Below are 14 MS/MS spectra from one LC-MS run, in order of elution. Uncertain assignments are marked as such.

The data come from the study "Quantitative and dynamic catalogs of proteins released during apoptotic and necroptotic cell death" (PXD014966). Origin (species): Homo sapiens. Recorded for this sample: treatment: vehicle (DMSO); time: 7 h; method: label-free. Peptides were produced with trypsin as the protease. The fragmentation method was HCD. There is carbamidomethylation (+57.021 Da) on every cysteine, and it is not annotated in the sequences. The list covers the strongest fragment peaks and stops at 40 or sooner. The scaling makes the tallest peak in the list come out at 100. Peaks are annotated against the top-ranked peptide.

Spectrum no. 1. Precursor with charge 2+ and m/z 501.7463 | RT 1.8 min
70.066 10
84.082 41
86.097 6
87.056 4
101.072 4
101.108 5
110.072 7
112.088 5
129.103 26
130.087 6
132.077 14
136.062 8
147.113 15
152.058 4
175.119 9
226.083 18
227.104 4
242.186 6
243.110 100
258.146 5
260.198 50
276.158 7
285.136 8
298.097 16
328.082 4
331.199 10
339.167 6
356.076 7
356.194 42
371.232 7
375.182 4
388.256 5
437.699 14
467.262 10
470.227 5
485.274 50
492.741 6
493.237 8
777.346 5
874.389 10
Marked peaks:
| m/z | ion |
|---|---|
| 175.119 | y1 +R |
| 777.346 | y6 |
| 874.389 | y7 +P |
| 437.699 | y7++ |
| 101.108 | a1 |
| 492.741 | parent-H2O++ |
| 493.237 | parent-NH3++ |
| 70.066 | immonium P |
| 84.082 | immonium K-NH3 |
| 101.072 | immonium Q |
| 112.088 | immonium R-NH3 |
Rank 1: KPQEESER, probability 90%
Explained intensity: 21% | Taxon: Homo sapiens | Residues the ladder does not order: Q3-E7

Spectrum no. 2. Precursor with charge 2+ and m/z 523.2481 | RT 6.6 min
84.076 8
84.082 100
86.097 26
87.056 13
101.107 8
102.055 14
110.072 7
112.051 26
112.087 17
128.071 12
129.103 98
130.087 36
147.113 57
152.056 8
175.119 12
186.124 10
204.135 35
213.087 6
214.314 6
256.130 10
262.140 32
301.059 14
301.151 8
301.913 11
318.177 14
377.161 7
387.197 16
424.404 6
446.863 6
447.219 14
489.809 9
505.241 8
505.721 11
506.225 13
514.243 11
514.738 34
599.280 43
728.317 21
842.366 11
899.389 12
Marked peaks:
| m/z | ion |
|---|---|
| 147.113 | y1 +K |
| 204.135 | y2 +G |
| 318.177 | y3 +N |
| 447.219 | y4 +E |
| 387.197 | b3 +RET |
| 599.280 | b5 +PD |
| 728.317 | b6 +E |
| 842.366 | b7 +N |
| 899.389 | b8 +G |
| 129.103 | y1-H2O |
| 130.087 | y1-NH3 |
| 186.124 | y2-H2O |
| 301.151 | y3-NH3 |
| 514.243 | parent-H2O++ |
| 514.738 | parent-NH3++ |
| 84.082 | immonium K-NH3 |
| 87.056 | immonium N |
| 101.107 | immonium K |
| 102.055 | immonium E |
| 112.087 | immonium R-NH3 |
Rank 1: RETPDENGK, probability 99%
Explained intensity: 71% | Taxon: Homo sapiens | Residues the ladder does not order: R1-T3, P4-D5

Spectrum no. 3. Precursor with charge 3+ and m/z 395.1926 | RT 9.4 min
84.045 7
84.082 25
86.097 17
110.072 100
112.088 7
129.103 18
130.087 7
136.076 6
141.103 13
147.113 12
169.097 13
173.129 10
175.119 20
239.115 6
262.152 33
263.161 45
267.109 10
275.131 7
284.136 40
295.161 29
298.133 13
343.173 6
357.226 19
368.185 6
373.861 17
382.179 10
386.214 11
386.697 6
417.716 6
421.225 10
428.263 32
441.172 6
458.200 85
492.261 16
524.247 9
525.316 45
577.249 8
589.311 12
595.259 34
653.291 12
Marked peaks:
| m/z | ion |
|---|---|
| 175.119 | y1 +R |
| 421.225 | y3 +VM[+15.9949] |
| 492.261 | y4 +A |
| 589.311 | y5 +P |
| 295.161 | y5++ |
| 343.173 | b3 +RGE |
| 458.200 | b4 +D |
| 595.259 | b5 +H |
| 298.133 | b5++ |
| 382.179 | b7++ +PA |
| 357.226 | y3-CH4SO |
| 428.263 | y4-CH4SO |
| 525.316 | y5-CH4SO |
| 263.161 | y5-CH4SO++ |
| 441.172 | b4-NH3 |
| 577.249 | b5-H2O |
| 373.861 | parent-CH4SO+++ |
| 141.103 | internal-PA-CO |
| 169.097 | internal-PA |
| 84.045 | immonium E-H2O |
| 110.072 | immonium H |
| 112.088 | immonium R-NH3 |
Rank 1: RGEDHPAVM[+15.9949]R, probability 99%
Explained intensity: 69% | Taxon: Homo sapiens | Residues the ladder does not order: R1-E3, V8-M9

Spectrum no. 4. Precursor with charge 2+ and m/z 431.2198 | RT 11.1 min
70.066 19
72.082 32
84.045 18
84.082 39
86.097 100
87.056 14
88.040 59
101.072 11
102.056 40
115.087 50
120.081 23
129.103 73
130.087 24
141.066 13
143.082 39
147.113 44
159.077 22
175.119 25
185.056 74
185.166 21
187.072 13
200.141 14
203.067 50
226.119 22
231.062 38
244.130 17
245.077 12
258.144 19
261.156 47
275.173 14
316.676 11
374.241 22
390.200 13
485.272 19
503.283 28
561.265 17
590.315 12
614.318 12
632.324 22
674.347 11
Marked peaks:
| m/z | ion |
|---|---|
| 147.113 | y1 +K |
| 275.173 | y2 +Q |
| 390.200 | y3 +D |
| 503.283 | y4 +I |
| 590.315 | y5 +S |
| 143.082 | b2 +AA |
| 129.103 | y1-H2O |
| 130.087 | y1-NH3 |
| 258.144 | y2-NH3 |
| 485.272 | y4-H2O |
| 115.087 | a2 |
| 244.130 | a3 |
| 84.045 | immonium E-H2O |
| 84.082 | immonium K-NH3 |
| 86.097 | immonium L/I |
| 88.040 | immonium D |
| 101.072 | immonium Q |
| 102.056 | immonium E |
Rank 1: AAESIDQK, probability 99%
Explained intensity: 54% | Taxon: Homo sapiens | Residues the ladder does not order: none

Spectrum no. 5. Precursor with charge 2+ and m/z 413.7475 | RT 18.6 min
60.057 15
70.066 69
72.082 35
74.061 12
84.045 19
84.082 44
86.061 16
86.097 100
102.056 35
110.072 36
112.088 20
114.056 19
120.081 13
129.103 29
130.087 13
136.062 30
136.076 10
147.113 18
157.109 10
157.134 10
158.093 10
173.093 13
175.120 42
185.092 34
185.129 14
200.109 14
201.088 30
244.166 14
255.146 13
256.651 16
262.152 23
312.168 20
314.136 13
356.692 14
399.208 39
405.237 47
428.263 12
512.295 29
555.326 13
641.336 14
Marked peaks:
| m/z | ion |
|---|---|
| 175.120 | y1 +R |
| 555.326 | b5 |
| 157.109 | y1-H2O |
| 158.093 | y1-NH3 |
| 255.146 | y2-NH3 |
| 312.168 | y3-NH3 |
| 405.237 | parent-NH3++ |
| 70.066 | immonium P |
| 86.097 | immonium L/I |
| 112.088 | immonium R-NH3 |
Rank 1: RLLDGPR, probability 75%; alternatively SPRTLPR, probability 5%

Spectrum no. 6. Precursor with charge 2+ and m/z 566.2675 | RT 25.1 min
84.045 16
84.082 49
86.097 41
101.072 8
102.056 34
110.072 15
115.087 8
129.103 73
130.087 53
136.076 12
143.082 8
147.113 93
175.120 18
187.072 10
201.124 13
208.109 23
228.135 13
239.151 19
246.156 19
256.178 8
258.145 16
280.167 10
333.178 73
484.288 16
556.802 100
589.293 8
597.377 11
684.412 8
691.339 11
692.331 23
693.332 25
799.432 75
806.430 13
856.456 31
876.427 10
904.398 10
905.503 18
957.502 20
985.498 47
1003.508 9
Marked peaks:
| m/z | ion |
|---|---|
| 175.120 | y1 +R |
| 589.293 | y5 |
| 904.398 | y8 +AED |
| 228.135 | b3 +GAV |
| 101.072 | a2 |
| 84.045 | immonium E-H2O |
| 86.097 | immonium L/I |
| 102.056 | immonium E |
Rank 1: GAVAEDGDELR, probability 90%
Explained intensity: 14% | Taxon: Homo sapiens | Residues the ladder does not order: G1-V3, A4-D6, G7-L10

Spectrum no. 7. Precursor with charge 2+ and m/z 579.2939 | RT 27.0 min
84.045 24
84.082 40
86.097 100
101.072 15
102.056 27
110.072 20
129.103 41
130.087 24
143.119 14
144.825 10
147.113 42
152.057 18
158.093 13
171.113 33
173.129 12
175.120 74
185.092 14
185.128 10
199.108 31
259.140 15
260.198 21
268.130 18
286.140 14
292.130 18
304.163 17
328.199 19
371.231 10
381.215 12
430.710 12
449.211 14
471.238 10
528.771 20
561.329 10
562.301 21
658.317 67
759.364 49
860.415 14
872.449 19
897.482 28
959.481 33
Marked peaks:
| m/z | ion |
|---|---|
| 175.120 | y1 +R |
| 304.163 | y2 +E |
| 658.317 | y5 +PQE |
| 759.364 | y6 +T |
| 872.449 | y7 +I |
| 959.481 | y8 +S |
| 528.771 | y9++ +P |
| 199.108 | b2 +TP |
| 286.140 | b3 +S |
| 158.093 | y1-NH3 |
| 471.238 | y8-H2O++ |
| 268.130 | b3-H2O |
| 381.215 | b4-H2O |
| 171.113 | a2 |
| 185.092 | internal-PS |
| 84.045 | immonium E-H2O |
| 86.097 | immonium L/I |
| 101.072 | immonium Q |
| 102.056 | immonium E |
Rank 1: TPSITPQEER, probability 99%
Explained intensity: 59% | Taxon: Homo sapiens | Residues the ladder does not order: P6-E8

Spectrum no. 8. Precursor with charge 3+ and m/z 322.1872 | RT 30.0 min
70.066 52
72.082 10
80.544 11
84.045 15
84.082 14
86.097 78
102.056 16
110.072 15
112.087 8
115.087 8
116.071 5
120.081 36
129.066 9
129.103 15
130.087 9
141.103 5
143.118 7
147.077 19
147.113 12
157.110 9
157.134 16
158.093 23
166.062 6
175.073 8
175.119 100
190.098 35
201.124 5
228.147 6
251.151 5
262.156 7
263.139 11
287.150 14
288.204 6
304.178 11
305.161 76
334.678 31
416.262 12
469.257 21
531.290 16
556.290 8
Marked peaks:
| m/z | ion |
|---|---|
| 147.113 | y1 +K |
| 129.066 | b2 +AG |
| 129.103 | y1-H2O |
| 130.087 | y1-NH3 |
| 263.139 | b6-NH3++ |
| 72.082 | immonium V |
| 84.082 | immonium K-NH3 |
| 86.097 | immonium L/I |
Rank 1: AGAVKDYIK, probability 50%; alternatively RAYRELR with an M+1 precursor, probability 5%

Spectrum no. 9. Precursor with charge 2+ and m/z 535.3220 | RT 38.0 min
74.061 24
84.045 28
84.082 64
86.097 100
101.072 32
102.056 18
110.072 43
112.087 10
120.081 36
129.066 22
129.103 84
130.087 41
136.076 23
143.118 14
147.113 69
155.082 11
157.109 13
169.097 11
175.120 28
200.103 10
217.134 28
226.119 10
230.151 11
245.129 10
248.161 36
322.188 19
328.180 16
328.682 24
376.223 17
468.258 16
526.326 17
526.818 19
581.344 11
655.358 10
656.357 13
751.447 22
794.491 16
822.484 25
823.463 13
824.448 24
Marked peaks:
| m/z | ion |
|---|---|
| 147.113 | y1 +K |
| 248.161 | y2 +T |
| 376.223 | y4 +GA |
| 468.258 | b4 |
| 581.344 | b5 +L |
| 751.447 | b7 +LG |
| 822.484 | b8 +A |
| 129.103 | y1-H2O |
| 130.087 | y1-NH3 |
| 230.151 | y2-H2O |
| 794.491 | a8 |
| 526.326 | parent-H2O++ |
| 526.818 | parent-NH3++ |
| 74.061 | immonium T |
| 84.082 | immonium K-NH3 |
| 86.097 | immonium L/I |
| 112.087 | immonium R-NH3 |
Rank 1: RPVDLLGATK, probability 99%
Explained intensity: 56% | Taxon: Homo sapiens | Residues the ladder does not order: R1-D4

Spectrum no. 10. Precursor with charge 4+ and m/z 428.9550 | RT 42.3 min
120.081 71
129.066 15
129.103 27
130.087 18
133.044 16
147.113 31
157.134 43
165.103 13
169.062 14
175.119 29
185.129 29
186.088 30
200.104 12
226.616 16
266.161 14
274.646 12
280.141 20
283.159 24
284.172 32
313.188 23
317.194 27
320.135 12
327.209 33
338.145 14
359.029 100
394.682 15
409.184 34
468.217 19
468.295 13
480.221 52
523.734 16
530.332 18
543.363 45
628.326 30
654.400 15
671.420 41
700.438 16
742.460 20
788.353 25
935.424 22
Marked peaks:
| m/z | ion |
|---|---|
| 147.113 | y1 +K |
| 284.172 | y2 +H |
| 468.295 | y4 +AL |
| 628.326 | y5 +C |
| 788.353 | y6 +C |
| 394.682 | y6++ |
| 935.424 | y7 +F |
| 468.217 | y7++ |
| 280.141 | b3 +AAH |
| 409.184 | b4 +E |
| 480.221 | b5 +A |
| 129.103 | y1-H2O |
| 130.087 | y1-NH3 |
| 266.161 | y2-H2O |
| 523.734 | y8-NH3++ |
| 320.135 | internal-AHE-H2O |
| 338.145 | internal-AHE |
| 120.081 | immonium F |
| 133.044 | immonium C(cam) |
Rank 1: AAHEALGQFCCALHK, probability 99%
Explained intensity: 46% | Taxon: Homo sapiens | Residues the ladder does not order: A1-H3, L6-Q8, A12-L13
Probable second peptide in the scan: LAQILAAR [z=2] - y1 175.119, b2 185.129, b3 313.188, y3 317.194, y5 543.363, y6 671.420, y7 742.460

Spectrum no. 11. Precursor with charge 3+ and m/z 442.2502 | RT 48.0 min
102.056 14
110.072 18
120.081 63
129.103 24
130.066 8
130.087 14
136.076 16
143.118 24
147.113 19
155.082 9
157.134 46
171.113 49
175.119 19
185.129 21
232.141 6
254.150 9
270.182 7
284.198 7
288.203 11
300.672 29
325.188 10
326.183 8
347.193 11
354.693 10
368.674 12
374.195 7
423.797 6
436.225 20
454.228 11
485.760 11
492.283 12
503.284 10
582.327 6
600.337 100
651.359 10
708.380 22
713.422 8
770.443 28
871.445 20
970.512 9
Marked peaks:
| m/z | ion |
|---|---|
| 175.119 | y1 +R |
| 288.203 | y2 +I |
| 651.359 | y5 +PHE |
| 326.183 | y5++ |
| 708.380 | y6 +G |
| 354.693 | y6++ |
| 871.445 | y7 +Y |
| 436.225 | y7++ |
| 970.512 | y8 +V |
| 485.760 | y8++ |
| 185.129 | b2 +AL |
| 157.134 | a2 |
| 270.182 | internal-AVV |
| 102.056 | immonium E |
| 110.072 | immonium H |
| 136.076 | immonium Y |
Rank 1: ALAVVYGPHEIR, probability 99%
Explained intensity: 35% | Taxon: Homo sapiens | Residues the ladder does not order: A1-L2, A3-V4, P8-E10
Probable second peptide in the scan: IGLPGVAEK [z=2] - y1 147.113, b2 171.113, b3 284.198, y3 347.193, y5 503.284, y6 600.337, y7 713.422, y8 770.443

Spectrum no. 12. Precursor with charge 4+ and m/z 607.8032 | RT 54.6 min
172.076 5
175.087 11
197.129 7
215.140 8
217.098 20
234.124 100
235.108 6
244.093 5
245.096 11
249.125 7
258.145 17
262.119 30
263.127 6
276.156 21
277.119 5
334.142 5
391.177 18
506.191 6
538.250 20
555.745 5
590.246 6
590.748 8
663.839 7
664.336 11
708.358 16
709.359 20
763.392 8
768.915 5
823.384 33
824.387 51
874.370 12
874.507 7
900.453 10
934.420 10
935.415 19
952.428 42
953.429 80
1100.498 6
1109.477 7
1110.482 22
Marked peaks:
| m/z | ion |
|---|---|
| 664.336 | y6 |
| 763.392 | y7 +V |
| 900.453 | y8 +H |
| 663.839 | y12++ |
| 768.915 | y14++ +PL |
| 874.370 | b7-H2O |
| 824.387 | b14-H2O++ |
| 215.140 | a2 |
Rank 1: ELYYHGEPLNVNVHVTNNSTK, probability 90%
Explained intensity: 16% | Taxon: Homo sapiens | Residues the ladder does not order: E1-E7, P8-L9, N10-V13, T16-K21
Probable second peptide in the scan: NFEDVAFDEK [z=2] - b2 262.119, y2 276.156, b4 506.191, y4 538.250, y6 708.358, y7 823.384, y8 952.428

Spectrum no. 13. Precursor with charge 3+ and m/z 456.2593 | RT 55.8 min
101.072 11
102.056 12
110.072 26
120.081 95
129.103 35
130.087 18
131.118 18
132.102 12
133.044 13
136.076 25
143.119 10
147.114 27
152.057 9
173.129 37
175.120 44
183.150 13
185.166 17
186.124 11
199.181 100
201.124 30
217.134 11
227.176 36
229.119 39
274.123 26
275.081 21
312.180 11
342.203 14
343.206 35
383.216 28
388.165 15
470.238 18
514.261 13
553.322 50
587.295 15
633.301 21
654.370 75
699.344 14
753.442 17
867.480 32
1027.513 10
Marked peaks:
| m/z | ion |
|---|---|
| 175.120 | y1 +R |
| 312.180 | y2 +H |
| 383.216 | y3 +A |
| 553.322 | y5 +GI |
| 654.370 | y6 +T |
| 753.442 | y7 +V |
| 867.480 | y8 +N |
| 1027.513 | y9 +C |
| 514.261 | y9++ |
| 227.176 | b2 +LI |
| 199.181 | a2 |
| 173.129 | internal-VT-CO |
| 201.124 | internal-VT |
| 274.123 | internal-IC |
| 275.081 | internal-CN |
| 388.165 | internal-ICN |
| 110.072 | immonium H |
| 133.044 | immonium C(cam) |
Rank 1: LIICNVTGIAHR, probability 99%
Explained intensity: 55% | Taxon: Homo sapiens | Residues the ladder does not order: G8-I9

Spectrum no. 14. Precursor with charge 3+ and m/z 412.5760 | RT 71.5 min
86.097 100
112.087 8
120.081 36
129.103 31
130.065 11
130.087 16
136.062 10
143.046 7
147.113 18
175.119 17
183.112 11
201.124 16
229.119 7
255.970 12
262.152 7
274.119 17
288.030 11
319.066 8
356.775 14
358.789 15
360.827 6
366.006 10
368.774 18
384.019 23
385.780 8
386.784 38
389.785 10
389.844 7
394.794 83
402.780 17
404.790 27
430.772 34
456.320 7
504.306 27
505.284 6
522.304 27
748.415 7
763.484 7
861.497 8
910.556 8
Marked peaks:
| m/z | ion |
|---|---|
| 147.113 | y1 +K |
| 763.484 | y6 |
| 910.556 | y7 +F |
| 504.306 | y8++ +P |
| 229.119 | b2 +ID |
| 129.103 | y1-H2O |
| 130.087 | y1-NH3 |
| 201.124 | a2 |
| 748.415 | internal-PFVRTF |
| 86.097 | immonium L/I |
| 112.087 | immonium R-NH3 |
| 120.081 | immonium F |
Rank 1: IDPFVRTFLK, probability 90%
Explained intensity: 37% | Taxon: Homo sapiens | Residues the ladder does not order: I1-D2, V5-L9